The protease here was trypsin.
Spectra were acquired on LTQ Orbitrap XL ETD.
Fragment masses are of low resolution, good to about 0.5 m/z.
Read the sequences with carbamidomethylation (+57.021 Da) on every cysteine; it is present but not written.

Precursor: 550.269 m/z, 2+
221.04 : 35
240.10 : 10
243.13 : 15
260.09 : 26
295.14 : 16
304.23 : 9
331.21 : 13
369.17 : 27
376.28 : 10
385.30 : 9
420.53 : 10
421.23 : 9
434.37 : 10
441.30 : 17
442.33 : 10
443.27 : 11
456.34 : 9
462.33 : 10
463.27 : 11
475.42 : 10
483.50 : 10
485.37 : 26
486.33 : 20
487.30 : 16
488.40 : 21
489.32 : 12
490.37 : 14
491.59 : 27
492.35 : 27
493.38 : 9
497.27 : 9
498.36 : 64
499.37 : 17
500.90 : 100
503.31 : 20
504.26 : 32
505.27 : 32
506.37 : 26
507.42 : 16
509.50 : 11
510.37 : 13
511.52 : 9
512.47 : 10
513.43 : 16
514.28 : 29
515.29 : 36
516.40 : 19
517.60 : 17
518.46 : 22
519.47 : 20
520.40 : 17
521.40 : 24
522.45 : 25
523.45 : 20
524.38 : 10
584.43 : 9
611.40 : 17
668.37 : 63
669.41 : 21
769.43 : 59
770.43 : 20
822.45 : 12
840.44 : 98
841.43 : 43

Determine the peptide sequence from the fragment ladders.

The precursor has m/z 550.269 and charge 2+, which gives a neutral mass of 1098.523 Da.

Starting from water plus a proton (19.018), the y series reads from the C-terminus:
y2 304.23: +285.21 = possibly E + R, or V + W
y3 441.30: +137.07 = H
y4 498.36: +57.06 = G
y5 611.40: +113.04 = L/I
y6 668.37: +56.97 = G
y7 769.43: +101.06 = T
y8 840.44: +71.01 = A
From the end of the y ladder to the whole peptide (MH+): 259.09 = possibly C(+57.02) + V, or K/Q + M

With a proton (1.007) as the starting point, the b ladder from the N-terminus reads:
b2 260.09: +259.08 = possibly C(+57.02) + V, or K/Q + M
b3 331.21: +71.12 = A

Partial sequence: [gap 259.08]ATGLGH[gap 285.21]. L is written for L/I.

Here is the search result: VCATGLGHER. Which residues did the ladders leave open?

259.08: VC[Carbamidomethyl], 259.099 by calculation
285.21: ER, 285.144 by calculation
Total: 1098.524 Da calculated, 1098.523 Da from the precursor.

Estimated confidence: 99%
Fragment assignments: 500.90 = y9++; 840.44 = y8+; 498.36 = y4+; 668.37 = y6+; 769.43 = y7+; 841.43 = y8+ iso1; 260.09 = b2+; 669.41 = y6+ iso1; 770.43 = y7+ iso1; 499.37 = y4+ iso1; 611.40 = y5+; 441.30 = y3+; 331.21 = b3+; 822.45 = y8-H2O+; 304.23 = y2+